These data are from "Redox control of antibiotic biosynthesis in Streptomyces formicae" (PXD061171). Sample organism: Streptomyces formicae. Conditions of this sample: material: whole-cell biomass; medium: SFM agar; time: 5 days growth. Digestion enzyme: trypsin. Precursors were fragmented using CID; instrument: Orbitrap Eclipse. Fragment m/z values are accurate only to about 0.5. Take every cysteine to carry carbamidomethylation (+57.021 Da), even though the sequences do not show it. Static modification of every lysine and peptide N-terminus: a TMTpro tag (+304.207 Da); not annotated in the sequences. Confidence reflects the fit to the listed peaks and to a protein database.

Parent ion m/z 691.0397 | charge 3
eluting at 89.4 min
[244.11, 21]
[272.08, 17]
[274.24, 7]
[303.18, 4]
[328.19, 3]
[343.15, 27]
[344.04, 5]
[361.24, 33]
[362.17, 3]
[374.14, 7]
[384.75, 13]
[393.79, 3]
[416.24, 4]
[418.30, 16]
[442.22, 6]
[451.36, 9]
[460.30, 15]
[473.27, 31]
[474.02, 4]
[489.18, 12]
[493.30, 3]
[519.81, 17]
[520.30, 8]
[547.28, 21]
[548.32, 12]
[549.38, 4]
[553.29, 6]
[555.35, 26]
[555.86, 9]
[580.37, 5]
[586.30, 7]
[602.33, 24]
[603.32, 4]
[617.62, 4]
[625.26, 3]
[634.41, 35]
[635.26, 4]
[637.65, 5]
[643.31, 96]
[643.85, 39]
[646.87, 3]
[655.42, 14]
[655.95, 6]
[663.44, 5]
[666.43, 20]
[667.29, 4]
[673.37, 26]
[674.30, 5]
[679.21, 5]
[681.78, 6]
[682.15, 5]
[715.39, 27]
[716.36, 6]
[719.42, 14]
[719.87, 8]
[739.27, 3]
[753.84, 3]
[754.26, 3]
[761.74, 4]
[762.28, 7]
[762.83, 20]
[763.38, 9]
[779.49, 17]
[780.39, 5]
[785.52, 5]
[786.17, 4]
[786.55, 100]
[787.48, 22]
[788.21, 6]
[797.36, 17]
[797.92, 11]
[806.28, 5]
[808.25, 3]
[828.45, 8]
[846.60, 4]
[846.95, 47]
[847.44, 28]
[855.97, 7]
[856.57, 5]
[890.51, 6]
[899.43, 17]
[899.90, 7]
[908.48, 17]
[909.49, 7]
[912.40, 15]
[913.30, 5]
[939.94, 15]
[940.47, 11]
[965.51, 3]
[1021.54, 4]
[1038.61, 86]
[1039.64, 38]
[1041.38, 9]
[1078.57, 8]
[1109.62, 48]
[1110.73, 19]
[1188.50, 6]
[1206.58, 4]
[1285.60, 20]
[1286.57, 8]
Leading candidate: LPASLPFEDYSSVSVR [confident, 99%]
Modified residues: only the fixed ones
Molecular formula: C88[13C]7H148N20[15N]2O29
Theoretical neutral mass: 2070.0958 Da
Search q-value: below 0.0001
Species: Streptomyces formicae
Neutral mass: 2070.097 Da
Stretches of unproven order: P2-S4, V15-R16
What each peak is: 274.24 is y2, 343.15 is y3-H2O, 361.24 is y3, 362.17 is y3 isotope, 418.30 is b1, 460.30 is y4, 547.28 is y5, 580.37 is b8 2+, 634.41 is y6, 635.26 is y6 isotope, 643.31 is y11 2+, 655.42 is b4-H2O, 673.37 is b4, 674.30 is b4 isotope, 719.42 is b10 2+, 762.83 is b11 2+, 786.55 is b5, 787.48 is b5 isotope, 797.36 is y7, 846.95 is b13-H2O 2+, 855.97 is b13 2+, 899.43 is b14 2+, 912.40 is y8, 913.30 is y8 isotope, 1041.38 is y9, 1188.50 is y10, 1285.60 is y11, 1286.57 is y11 isotope